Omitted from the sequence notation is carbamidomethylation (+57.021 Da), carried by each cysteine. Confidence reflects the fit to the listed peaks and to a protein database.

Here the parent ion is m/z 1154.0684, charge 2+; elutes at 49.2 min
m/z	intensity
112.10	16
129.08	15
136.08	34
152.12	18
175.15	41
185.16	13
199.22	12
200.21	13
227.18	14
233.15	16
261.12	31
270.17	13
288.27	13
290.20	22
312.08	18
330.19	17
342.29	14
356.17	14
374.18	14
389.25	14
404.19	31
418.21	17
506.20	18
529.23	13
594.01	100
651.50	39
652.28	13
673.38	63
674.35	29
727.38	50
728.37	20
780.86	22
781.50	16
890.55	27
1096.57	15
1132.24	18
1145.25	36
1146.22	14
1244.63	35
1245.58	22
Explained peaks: 175.15: y1, 288.27: y2, 389.25: y3, 727.38: y6, 890.55: y7, 1244.63: y10, 261.12: b2, 374.18: b3, 673.38: b6, 270.17: y2-H2O, 356.17: b3-H2O, 233.15: a2, 1145.25: precursor-H2O²⁺, 136.08: imm. Y, 674.35: b6+i, 728.37: y6+i, 1245.58: y10+i
Call: EMLLDAM(ox)ENPEKYPQLTIR
Certainty: firm
Molecular formula: C100H163N25O33S2 | Monoisotopic mass: 2306.1287 Da | Mass error: -2.8 ppm | Explained intensity: 49% | From protein: Formate acetyltransferase 1 (pflB, P09373) | Protein's organism: Escherichia coli

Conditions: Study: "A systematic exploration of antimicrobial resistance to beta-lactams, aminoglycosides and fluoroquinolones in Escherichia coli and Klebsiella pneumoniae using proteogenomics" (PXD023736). The sample analysed here came from Escherichia coli. Experimental condition: material: cell pellet; medium: Mueller-Hinton II broth; time: overnight culture. Digestion was done with trypsin. Fragmentation by HCD; spectra measured on Orbitrap Fusion Lumos. Low-resolution MS/MS; allow 0.5 m/z on fragment masses.